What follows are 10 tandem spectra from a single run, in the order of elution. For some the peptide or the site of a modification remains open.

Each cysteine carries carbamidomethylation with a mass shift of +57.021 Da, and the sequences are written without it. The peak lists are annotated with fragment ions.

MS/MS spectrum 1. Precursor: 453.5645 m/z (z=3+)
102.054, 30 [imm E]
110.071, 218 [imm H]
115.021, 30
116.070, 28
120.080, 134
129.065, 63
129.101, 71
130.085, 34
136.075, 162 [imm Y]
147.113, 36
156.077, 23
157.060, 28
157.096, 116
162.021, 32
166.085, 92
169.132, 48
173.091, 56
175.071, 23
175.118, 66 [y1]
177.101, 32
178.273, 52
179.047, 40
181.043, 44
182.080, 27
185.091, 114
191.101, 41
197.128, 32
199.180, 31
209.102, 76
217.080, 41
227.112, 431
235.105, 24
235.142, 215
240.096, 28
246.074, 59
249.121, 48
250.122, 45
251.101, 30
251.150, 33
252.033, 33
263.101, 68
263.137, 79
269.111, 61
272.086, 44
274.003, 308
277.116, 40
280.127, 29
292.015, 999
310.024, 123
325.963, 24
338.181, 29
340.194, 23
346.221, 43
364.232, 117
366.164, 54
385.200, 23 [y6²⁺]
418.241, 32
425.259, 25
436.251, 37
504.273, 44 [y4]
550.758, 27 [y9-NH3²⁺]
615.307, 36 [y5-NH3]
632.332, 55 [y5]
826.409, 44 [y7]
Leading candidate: IQQYGHQEVTR
Assignment confidence: fair, 80%
Competing matches: none in contention

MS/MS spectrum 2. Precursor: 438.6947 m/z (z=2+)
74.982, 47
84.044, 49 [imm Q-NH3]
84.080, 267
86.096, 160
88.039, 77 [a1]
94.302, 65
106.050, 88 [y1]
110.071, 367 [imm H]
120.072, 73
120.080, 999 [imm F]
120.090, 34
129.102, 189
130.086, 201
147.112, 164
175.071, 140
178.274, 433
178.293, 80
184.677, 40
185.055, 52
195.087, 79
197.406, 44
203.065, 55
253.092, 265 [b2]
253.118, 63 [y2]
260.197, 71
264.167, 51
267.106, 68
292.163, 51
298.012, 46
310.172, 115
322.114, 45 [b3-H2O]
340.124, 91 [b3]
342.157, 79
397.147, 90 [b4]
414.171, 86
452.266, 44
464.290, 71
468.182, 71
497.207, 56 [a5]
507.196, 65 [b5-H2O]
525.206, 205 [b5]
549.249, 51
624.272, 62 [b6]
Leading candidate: DHSGQVFS
Assignment confidence: firm, 99%
Competing matches: none in contention
Molecular formula: C37H53N11O14 | Explained intensity: 46% | Bond coverage: 6 of 7 | Species: Homo sapiens

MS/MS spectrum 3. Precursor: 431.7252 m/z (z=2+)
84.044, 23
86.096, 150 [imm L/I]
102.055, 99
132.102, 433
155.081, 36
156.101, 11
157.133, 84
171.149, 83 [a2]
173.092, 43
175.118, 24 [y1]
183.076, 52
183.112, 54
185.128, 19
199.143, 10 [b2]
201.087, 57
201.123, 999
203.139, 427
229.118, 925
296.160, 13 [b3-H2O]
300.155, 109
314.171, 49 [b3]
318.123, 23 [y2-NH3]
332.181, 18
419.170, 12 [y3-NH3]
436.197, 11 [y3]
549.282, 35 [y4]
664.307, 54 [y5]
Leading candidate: VVDLTCR
Assignment confidence: fair, 65%
Competing matches: none in contention

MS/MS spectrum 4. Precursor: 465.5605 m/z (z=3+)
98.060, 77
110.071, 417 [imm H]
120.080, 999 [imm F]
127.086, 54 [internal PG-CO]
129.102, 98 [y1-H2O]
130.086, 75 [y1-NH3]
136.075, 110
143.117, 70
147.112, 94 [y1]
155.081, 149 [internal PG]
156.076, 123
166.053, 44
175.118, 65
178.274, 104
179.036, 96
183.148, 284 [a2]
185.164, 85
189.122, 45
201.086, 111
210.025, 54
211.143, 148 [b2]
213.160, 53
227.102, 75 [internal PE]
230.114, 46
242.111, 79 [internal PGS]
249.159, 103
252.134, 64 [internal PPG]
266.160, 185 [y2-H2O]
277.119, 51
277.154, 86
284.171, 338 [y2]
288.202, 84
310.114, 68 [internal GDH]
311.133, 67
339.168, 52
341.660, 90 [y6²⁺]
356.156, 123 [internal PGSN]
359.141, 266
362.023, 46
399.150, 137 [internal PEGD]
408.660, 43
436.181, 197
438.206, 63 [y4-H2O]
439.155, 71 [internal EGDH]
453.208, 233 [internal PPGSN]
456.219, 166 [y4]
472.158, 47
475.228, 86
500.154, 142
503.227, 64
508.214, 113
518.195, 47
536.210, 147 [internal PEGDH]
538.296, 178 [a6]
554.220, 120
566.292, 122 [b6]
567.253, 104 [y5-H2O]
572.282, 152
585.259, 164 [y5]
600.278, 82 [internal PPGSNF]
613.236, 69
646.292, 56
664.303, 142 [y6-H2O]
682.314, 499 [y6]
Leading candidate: LPPGSNFPEGDHK
Assignment confidence: firm, 99%
Competing matches: none in contention
Molecular formula: C62H91N17O20 | Explained intensity: 65% | Bond coverage: 7 of 12 | Species: Homo sapiens

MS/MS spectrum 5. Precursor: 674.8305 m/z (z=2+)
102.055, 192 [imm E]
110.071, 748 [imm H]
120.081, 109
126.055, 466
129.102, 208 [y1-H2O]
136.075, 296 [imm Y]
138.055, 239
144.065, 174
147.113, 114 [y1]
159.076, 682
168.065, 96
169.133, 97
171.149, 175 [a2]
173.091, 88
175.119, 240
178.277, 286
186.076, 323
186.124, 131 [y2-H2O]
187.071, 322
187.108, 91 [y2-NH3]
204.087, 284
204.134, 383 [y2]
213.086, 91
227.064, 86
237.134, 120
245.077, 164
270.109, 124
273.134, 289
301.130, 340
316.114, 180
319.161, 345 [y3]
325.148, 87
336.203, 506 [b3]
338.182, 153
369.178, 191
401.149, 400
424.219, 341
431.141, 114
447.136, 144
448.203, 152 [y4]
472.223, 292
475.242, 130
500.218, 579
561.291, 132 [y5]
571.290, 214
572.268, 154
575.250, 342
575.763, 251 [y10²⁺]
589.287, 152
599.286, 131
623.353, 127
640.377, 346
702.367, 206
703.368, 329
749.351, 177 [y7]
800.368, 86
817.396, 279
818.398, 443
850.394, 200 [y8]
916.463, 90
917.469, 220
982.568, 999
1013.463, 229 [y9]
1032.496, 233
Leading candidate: VVHYTGMLEDGK
Assignment confidence: firm, 99%
Competing matches: none in contention
Molecular formula: C59H93N15O19S | Explained intensity: 27% | Bond coverage: 9 of 11 | Species: Homo sapiens

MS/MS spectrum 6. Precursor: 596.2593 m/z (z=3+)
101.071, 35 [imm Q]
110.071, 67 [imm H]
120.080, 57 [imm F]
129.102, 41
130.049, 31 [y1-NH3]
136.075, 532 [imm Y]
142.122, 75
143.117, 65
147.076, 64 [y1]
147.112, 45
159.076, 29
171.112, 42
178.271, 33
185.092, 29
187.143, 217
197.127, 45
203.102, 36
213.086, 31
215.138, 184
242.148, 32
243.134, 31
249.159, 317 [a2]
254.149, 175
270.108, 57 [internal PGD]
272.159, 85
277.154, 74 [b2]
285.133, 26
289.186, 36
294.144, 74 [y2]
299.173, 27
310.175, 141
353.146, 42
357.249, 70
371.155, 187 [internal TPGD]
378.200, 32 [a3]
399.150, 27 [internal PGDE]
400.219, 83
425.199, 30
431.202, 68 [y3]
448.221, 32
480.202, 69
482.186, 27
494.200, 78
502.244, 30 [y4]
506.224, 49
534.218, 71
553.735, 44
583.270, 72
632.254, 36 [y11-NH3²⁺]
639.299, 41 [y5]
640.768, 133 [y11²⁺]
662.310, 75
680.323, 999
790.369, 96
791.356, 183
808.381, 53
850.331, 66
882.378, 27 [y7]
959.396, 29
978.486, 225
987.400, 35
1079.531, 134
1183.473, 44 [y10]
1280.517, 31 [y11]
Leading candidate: YLETPGDENEHAHFQ
Assignment confidence: firm, 99%
Competing matches: none in contention
Molecular formula: C78H107N21O28 | Explained intensity: 33% | Bond coverage: 9 of 14 | Species: Homo sapiens

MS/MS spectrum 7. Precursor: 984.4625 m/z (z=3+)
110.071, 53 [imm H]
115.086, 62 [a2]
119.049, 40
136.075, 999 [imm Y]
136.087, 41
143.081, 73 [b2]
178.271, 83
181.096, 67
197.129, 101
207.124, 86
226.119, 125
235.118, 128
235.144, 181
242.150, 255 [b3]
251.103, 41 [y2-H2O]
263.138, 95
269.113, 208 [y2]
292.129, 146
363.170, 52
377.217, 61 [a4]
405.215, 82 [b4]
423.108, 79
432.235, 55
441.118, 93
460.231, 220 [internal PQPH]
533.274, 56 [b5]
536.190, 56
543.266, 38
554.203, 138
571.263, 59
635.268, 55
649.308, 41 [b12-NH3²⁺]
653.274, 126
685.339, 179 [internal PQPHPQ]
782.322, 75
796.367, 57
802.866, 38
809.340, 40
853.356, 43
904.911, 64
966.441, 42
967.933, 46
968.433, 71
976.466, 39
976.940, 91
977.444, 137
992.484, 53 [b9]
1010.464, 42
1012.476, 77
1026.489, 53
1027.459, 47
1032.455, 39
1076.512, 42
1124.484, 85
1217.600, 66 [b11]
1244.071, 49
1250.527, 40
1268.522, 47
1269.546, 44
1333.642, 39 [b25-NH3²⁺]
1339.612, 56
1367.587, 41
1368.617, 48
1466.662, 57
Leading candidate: AAVYQPQPHPQPPPYGHCVTDSGVVYS
Assignment confidence: good, 90%
Competing matches: none in contention
Molecular formula: C133H191N35O40S | Explained intensity: 43% | Bond coverage: 7 of 26 | Species: Homo sapiens

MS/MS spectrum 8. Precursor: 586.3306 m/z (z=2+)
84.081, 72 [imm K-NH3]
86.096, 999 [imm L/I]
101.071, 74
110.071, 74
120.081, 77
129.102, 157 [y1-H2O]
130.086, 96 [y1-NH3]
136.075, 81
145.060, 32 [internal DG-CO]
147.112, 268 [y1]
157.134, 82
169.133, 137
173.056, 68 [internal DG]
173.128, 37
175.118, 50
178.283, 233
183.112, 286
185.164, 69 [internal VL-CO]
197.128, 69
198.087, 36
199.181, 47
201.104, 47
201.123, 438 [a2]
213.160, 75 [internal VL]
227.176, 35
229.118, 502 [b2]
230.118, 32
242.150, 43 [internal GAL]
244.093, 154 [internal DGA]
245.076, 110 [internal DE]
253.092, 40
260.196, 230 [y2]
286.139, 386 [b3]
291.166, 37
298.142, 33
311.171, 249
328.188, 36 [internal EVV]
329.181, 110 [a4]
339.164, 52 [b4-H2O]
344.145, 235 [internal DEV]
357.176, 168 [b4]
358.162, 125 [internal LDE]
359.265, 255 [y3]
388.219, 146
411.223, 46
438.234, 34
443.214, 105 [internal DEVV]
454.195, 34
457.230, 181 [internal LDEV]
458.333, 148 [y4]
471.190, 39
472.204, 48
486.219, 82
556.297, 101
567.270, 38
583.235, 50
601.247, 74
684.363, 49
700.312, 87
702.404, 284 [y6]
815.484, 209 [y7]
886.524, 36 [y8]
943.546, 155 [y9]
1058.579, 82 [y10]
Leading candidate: LDGALDEVVLK
Assignment confidence: firm, 99%
Competing matches: none in contention
Molecular formula: C52H90N12O18 | Explained intensity: 69% | Bond coverage: 9 of 10 | Species: Homo sapiens

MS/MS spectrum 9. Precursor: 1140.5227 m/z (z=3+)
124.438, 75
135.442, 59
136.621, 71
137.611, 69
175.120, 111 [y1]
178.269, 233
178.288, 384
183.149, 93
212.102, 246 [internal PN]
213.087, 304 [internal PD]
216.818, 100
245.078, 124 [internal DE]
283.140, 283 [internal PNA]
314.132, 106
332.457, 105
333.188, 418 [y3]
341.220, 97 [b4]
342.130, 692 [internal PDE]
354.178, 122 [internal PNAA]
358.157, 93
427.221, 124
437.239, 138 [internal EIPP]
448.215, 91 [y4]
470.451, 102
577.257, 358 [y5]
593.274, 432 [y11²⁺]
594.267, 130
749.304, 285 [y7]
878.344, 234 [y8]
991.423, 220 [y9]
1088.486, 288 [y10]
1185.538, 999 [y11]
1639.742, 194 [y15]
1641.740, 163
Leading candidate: GLGIDEDEVAAEEPNAAVPDEIPPLEGDEDASR
Assignment confidence: good, 90%
Competing matches: none in contention
Molecular formula: C143H223N37O60 | Explained intensity: 75% | Bond coverage: 11 of 32 | Species: Homo sapiens

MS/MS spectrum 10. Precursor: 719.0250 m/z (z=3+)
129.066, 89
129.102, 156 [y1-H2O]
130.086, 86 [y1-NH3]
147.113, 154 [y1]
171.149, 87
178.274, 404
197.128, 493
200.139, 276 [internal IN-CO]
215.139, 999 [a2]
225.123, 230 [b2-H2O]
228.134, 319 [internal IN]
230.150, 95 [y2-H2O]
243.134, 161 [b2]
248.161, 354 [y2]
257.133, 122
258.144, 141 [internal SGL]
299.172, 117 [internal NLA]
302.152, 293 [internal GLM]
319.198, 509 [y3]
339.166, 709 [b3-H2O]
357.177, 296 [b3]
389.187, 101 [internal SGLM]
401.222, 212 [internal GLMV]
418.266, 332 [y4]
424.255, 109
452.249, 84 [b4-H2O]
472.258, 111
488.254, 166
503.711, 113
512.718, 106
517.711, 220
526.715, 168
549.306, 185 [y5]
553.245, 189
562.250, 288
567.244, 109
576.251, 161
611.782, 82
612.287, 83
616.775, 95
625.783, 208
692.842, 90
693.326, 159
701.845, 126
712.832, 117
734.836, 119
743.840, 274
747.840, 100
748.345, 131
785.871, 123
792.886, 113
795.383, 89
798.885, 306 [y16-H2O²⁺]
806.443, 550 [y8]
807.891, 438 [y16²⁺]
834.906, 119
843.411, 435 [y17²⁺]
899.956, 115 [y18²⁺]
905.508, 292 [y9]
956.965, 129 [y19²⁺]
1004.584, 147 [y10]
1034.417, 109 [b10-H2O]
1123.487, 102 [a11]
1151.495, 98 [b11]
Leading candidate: EINLAPDSSSVVVSGLMVATK, carrying a calcium ion in place of two protons (+37.947 Da) at an undetermined site
Assignment confidence: good, 90%
Competing matches: none in contention
Species: Homo sapiens

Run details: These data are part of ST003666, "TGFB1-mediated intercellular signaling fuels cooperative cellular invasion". Material from Homo sapiens was analysed. Experimental condition: material: conditioned medium; strain: leader subpopulation. Cleaved with trypsin. Fragmentation was carried out by HCD, with Thermo Orbitrap Fusion Lumos Tribrid as the instrument.